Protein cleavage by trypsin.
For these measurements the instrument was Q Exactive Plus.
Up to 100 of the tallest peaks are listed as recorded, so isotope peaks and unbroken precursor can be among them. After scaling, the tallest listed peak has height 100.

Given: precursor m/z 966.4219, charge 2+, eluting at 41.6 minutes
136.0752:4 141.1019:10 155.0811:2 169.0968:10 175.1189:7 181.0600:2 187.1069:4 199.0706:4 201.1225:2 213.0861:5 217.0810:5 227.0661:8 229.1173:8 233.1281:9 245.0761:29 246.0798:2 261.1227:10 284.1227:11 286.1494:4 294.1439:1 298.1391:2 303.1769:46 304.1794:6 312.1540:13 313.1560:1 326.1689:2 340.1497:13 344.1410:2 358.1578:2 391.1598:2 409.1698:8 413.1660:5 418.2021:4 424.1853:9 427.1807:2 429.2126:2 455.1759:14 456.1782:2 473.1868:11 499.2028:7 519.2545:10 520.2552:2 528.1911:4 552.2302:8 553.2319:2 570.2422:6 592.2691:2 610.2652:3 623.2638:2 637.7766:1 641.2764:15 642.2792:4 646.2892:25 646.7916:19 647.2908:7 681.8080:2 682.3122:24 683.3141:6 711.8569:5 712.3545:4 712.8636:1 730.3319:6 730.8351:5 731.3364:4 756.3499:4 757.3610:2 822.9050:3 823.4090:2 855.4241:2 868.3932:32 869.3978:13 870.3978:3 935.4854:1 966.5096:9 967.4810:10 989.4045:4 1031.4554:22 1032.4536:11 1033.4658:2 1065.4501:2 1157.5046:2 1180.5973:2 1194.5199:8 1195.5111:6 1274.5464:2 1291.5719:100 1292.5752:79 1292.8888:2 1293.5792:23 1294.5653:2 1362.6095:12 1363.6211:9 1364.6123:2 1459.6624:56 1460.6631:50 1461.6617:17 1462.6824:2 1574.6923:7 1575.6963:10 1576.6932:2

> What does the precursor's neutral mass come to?
Neutral mass: 1930.829 Da; formula: (m/z − 1.00728) × 2.

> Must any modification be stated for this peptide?
No modification to report.

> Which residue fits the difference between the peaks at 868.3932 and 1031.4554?
The interval measures 163.0622 and matches tyrosine (Y), residue mass 163.0633.

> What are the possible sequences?
EDIDPAPYYWYTDQR
Probability: 99%

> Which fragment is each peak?
136.0752 -> Imm-Y; 141.1019 -> internal PA-CO; 169.0968 -> internal PA; 175.1189 -> y1; 201.1225 -> internal DI-CO; 213.0861 -> internal DP; 217.0810 -> a2; 227.0661 -> b2-H2O; 229.1173 -> internal DI; 233.1281 -> internal PY-CO; 245.0761 -> b2; 246.0798 -> b2 M+1; 261.1227 -> internal PY; 284.1227 -> internal DPA; 286.1494 -> y2-NH3; 303.1769 -> y2; 304.1794 -> y2 M+1; 326.1689 -> internal IDP; 340.1497 -> b3-H2O; 358.1578 -> b3; 418.2021 -> y3; 424.1853 -> internal PYY; 429.2126 -> internal PAPY; 455.1759 -> b4-H2O; 456.1782 -> b4-H2O M+1; 473.1868 -> b4; 519.2545 -> y4; 520.2552 -> y4 M+1; 552.2302 -> b5-H2O; 553.2319 -> b5-H2O M+1; 570.2422 -> b5; 610.2652 -> internal PYYW; 623.2638 -> b6-H2O; 637.7766 -> y9-NH3++; 641.2764 -> b6; 642.2792 -> b6 M+1; 646.2892 -> y9++; 646.7916 -> y9++ M+1; 647.2908 -> y9++ M+2; 681.8080 -> y10++; 682.3122 -> y5; 683.3141 -> y5 M+1; 730.3319 -> y11++; 730.8351 -> y11++ M+1; 731.3364 -> y11++ M+2; 868.3932 -> y6; 869.3978 -> y6 M+1; 870.3978 -> y6 M+2; 1031.4554 -> y7; 1032.4536 -> y7 M+1; 1033.4658 -> y7 M+2; 1194.5199 -> y8; 1274.5464 -> y9-NH3; 1291.5719 -> y9; 1292.5752 -> y9 M+1; 1293.5792 -> y9 M+2; 1362.6095 -> y10; 1363.6211 -> y10 M+1; 1459.6624 -> y11; 1460.6631 -> y11 M+1; 1461.6617 -> y11 M+2; 1574.6923 -> y12; 1575.6963 -> y12 M+1; 1576.6932 -> y12 M+2

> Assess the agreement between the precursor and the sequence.
Calc. m/z 966.4260, error -4.2 ppm.

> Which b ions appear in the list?
b2, b3, b4, b5 and b6.

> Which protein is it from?
Asparagine--tRNA ligase, cytoplasmic (NEZAVI_LOCUS14641, A0A9P0HSB9), residues 500 to 514.